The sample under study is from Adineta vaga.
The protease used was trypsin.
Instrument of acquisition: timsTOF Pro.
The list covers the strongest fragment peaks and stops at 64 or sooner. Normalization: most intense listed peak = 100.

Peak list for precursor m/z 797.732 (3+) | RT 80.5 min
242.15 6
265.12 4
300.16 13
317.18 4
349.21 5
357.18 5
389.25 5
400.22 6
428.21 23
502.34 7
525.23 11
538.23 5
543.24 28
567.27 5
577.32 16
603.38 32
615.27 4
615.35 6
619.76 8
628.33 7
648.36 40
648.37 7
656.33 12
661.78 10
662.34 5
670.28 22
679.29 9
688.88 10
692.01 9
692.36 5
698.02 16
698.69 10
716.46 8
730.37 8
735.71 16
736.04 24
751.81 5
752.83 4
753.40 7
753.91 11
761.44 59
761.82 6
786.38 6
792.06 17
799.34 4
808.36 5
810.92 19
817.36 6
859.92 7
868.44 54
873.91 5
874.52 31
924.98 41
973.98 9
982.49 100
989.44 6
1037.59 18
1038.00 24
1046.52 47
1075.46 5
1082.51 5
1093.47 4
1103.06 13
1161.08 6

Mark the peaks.
389.25 y3, 502.34 y4, 603.38 y5, 716.46 y6, 615.35 y10 2+, 688.88 y11 2+, 753.40 y12 2+, 810.92 y13 2+, 868.44 y14 2+, 924.98 y15 2+, 982.49 y16 2+, 1046.52 y17 2+, 1103.06 y18 2+, 735.71 y18 3+, 300.16 b3, 428.21 b4, 543.24 b5, 656.33 b6, 859.92 y14-NH3 2+, 973.98 y16-NH3 2+, 1038.00 y17-NH3 2+, 525.23 b5-H2O, 400.22 a4, 628.33 a6, 792.06 precursor-NH3 3+, 242.15 internal-LQ, 357.18 internal-DLQ, 736.04 y18 3+ isotope

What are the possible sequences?
ADLQDLDDEFRENNLTLLTR
Estimated probability: 99%